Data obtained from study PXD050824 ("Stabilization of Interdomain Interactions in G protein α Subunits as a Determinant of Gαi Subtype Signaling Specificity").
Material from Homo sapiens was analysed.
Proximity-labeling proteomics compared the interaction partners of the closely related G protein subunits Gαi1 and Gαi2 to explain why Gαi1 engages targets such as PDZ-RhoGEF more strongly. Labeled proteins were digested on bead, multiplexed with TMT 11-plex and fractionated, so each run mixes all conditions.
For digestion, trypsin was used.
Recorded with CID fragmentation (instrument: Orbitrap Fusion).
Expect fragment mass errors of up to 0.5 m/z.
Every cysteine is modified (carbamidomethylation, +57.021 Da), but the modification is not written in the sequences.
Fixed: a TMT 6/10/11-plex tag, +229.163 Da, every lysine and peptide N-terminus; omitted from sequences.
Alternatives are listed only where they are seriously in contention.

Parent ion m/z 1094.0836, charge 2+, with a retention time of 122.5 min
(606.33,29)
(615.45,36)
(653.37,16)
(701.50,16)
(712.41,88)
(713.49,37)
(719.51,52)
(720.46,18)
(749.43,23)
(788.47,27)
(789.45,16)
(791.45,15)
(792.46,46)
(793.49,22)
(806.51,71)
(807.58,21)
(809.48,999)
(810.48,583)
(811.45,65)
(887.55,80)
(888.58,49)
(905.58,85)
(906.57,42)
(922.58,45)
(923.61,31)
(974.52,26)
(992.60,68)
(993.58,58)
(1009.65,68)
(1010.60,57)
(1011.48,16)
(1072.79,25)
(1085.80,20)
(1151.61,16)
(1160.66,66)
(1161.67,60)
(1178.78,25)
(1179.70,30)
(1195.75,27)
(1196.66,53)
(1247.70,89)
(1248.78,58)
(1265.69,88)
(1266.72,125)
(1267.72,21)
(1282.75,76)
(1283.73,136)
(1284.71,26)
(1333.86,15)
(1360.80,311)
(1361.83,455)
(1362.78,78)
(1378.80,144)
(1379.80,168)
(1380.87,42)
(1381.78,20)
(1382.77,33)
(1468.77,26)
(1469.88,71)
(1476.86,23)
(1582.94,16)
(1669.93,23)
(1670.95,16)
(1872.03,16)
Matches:
1. STTSLSVSWSIPPPQQSR, 0.99
Modified residues: only the fixed ones | Elemental formula: C93[13C]4H156N25[15N]O31 | Monoisotopic mass: 2186.1534 Da | Error: -0.4 ppm | Intensity explained: 65% | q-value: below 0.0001 | Source protein: Ephrin type-A receptor 2 (EPHA2, P29317) | Residues: 448-465 | Precursor neutral mass: 2186.153 Da | Stretches of unproven order: S1-S4, Q15-R18
Assigned peaks:
ion	m/z
y5	615.45
y6	712.41
y7	809.48
y8	922.58
y9	1009.65
y10	1195.75
y11	1282.75
y13	1468.77
b4	606.33
b5	719.51
b6	806.51
b7	905.58
b10	1265.69
b11	1378.80
b14	1669.93
y7-H2O	791.45
y7-NH3	792.46
b5-H2O	701.50
b6-H2O	788.47
b7-H2O	887.55
b8-H2O	974.52
b9-H2O	1160.66
b10-H2O	1247.70
b11-H2O	1360.80
y6 isotope	713.49
b5 isotope	720.46
y7-NH3 isotope	793.49
b6 isotope	807.58
y7 isotope	810.48
b7 isotope	906.57
y8 isotope	923.61
b10-H2O isotope	1248.78
b14 isotope	1670.95